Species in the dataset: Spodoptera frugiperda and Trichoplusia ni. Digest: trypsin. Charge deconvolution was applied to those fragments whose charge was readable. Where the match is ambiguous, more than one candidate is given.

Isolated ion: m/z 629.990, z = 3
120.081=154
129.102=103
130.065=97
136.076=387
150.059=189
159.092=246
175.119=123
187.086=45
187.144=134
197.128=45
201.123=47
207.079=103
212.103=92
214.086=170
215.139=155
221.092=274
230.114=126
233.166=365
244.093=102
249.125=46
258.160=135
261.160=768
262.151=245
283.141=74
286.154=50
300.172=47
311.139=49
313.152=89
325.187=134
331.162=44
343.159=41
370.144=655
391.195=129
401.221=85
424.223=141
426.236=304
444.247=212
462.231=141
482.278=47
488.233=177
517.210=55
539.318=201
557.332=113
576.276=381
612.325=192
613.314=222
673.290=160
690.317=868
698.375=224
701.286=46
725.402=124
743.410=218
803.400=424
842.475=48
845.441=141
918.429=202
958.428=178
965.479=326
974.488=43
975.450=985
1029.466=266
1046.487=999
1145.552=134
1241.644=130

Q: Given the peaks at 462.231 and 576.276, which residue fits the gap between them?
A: The gap amounts to 114.045; the matching residue is asparagine (N) at residue mass 114.043.

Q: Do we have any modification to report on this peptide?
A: None to report.

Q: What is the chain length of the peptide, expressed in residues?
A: 17 residues long.

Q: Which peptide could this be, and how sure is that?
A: ITQTIWVAGDLNNAESR [99%]

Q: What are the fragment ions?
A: 175.119 is y1 +R, 262.151 is y2 +S, 391.195 is y3 +E, 462.231 is y4 +A, 576.276 is y5 +N, 690.317 is y6 +N, 803.400 is y7 +L, 918.429 is y8 +D, 975.450 is y9 +G, 488.233 is y9^2, 1046.487 is y10 +A, 1145.552 is y11 +V, 215.139 is b2 +IT, 444.247 is b4 +QT, 557.332 is b5 +I, 743.410 is b6 +W, 842.475 is b7 +V, 673.290 is y6-NH3, 958.428 is y9-NH3, 1029.466 is y10-NH3, 197.128 is b2-H2O, 325.187 is b3-H2O, 426.236 is b4-H2O, 539.318 is b5-H2O, 725.402 is b6-H2O, 187.144 is a2, 212.103 is internal TQ-H2O, 230.114 is internal TQ, 244.093 is internal AGD, 258.160 is internal WV-CO, 286.154 is internal WV, 300.172 is internal IW, 313.152 is internal TQT-H2O, 331.162 is internal TQT, 343.159 is internal DLN, 401.221 is internal TIW, 159.092 is imm W

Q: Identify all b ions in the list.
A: b2, b4, b5, b6 and b7.

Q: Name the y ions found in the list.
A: y1, y2, y3, y4, y5, y6, y7, y8, y9, y10 and y11.

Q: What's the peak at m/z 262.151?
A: At m/z 262.151 the ion is y2, which denotes the last 2 residues (SR), charge 1+.

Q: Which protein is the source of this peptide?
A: UDP-glucose:glycoprotein glucosyltransferase (LOC113492729, A0A7E5VCZ8, Trichoplusia ni), residues 764 to 780.